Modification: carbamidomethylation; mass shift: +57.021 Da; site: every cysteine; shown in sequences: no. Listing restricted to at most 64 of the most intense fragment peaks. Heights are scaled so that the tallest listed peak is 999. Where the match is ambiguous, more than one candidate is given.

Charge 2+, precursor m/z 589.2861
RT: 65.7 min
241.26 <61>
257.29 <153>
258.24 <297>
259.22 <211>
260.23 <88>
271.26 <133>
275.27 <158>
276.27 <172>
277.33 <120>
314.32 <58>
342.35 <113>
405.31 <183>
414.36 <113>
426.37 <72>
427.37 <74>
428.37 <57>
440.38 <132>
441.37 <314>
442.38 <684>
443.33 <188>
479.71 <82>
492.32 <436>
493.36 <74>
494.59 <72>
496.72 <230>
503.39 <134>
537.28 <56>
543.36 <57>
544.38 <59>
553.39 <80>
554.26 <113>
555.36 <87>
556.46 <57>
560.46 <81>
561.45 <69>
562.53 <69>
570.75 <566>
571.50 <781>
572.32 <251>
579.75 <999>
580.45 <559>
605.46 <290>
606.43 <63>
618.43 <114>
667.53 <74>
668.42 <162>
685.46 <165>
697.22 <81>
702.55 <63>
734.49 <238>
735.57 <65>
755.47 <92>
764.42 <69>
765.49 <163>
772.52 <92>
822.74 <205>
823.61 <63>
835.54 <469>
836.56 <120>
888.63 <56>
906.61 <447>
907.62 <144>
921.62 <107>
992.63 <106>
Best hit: GNVATEISTER picked at isotope +1 (confidence 0.85)
Modifications: none
Monoisotopic mass: 1175.5782 Da
Share of listed intensity explained: 42%
Cleavages seen: 8 of 10
Source protein: Apolipoprotein B-100 (APOB, P04114)
Observed mass: 1176.558 Da (M+1 peak)
Residues whose order the peaks leave open: T9-R11
What each peak is: 271.26 (b3), 314.32 (a4), 342.35 (b4), 405.31 (y3), 426.37 (b5-NH3), 492.32 (y4), 493.36 (y4 13C), 503.39 (y9++), 544.38 (a6), 554.26 (b6-H2O), 560.46 (y10++), 579.75 (precursor-H2O++), 605.46 (y5), 606.43 (y5 13C), 667.53 (b7-H2O), 668.42 (b7-NH3), 685.46 (b7), 734.49 (y6), 735.57 (y6 13C), 755.47 (b8-NH3), 772.52 (b8), 835.54 (y7), 836.56 (y7 13C), 888.63 (y8-H2O), 906.61 (y8), 907.62 (y8 13C)

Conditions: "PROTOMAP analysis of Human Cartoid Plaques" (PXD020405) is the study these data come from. Sample organism: Homo sapiens. The protein sample was treated with trypsin for digestion. Peptide fragmentation: CID. Fragment masses are of low resolution, good to about 0.5 m/z.